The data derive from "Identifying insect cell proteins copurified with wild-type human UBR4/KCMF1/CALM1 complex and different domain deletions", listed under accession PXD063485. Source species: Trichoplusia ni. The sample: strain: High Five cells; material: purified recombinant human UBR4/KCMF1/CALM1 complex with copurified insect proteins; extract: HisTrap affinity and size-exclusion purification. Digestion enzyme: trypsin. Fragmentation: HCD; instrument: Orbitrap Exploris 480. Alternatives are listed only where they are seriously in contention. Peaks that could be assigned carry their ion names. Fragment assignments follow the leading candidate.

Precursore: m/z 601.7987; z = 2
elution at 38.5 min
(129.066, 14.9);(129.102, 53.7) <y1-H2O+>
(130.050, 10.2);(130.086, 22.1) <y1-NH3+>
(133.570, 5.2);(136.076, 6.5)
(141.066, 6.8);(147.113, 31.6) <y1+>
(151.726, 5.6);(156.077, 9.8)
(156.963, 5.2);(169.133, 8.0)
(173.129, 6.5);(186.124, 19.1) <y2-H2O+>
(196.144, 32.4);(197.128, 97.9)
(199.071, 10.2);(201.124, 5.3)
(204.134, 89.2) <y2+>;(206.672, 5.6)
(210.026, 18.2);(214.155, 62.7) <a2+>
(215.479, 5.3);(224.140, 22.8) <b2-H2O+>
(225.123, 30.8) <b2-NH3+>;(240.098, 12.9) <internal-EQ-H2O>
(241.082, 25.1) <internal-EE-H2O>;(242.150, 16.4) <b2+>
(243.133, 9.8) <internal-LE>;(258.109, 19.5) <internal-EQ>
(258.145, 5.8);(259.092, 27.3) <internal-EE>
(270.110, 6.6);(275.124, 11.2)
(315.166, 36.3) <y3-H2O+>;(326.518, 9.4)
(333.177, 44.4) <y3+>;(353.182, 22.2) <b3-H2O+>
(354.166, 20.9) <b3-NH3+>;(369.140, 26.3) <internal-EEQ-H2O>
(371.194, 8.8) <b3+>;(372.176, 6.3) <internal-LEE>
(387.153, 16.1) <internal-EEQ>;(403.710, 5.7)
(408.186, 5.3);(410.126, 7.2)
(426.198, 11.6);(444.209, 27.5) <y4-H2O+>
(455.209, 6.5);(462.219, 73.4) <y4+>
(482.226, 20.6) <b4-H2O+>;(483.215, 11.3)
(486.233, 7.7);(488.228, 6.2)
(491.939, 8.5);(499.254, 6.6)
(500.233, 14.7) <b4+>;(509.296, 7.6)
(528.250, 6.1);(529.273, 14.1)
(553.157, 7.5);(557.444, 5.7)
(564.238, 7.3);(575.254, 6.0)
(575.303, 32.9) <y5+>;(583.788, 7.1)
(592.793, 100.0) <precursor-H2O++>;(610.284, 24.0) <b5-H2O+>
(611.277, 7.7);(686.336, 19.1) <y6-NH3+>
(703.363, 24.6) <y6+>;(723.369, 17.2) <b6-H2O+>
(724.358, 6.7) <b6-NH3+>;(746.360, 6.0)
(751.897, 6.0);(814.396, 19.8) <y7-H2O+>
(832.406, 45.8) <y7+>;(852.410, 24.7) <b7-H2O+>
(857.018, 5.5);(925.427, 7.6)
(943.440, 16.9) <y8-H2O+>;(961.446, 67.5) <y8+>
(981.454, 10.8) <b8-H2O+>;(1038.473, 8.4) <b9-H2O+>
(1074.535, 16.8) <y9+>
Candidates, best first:
- QLEEQIEEGK (confident, 99%)
Molecular formula: C50H83N13O21
Calculated mass: 1201.5826 Da
Intensity explained: 72%
Bonds covered: 9 of 9
Species: Trichoplusia ni
Order taken from the database: none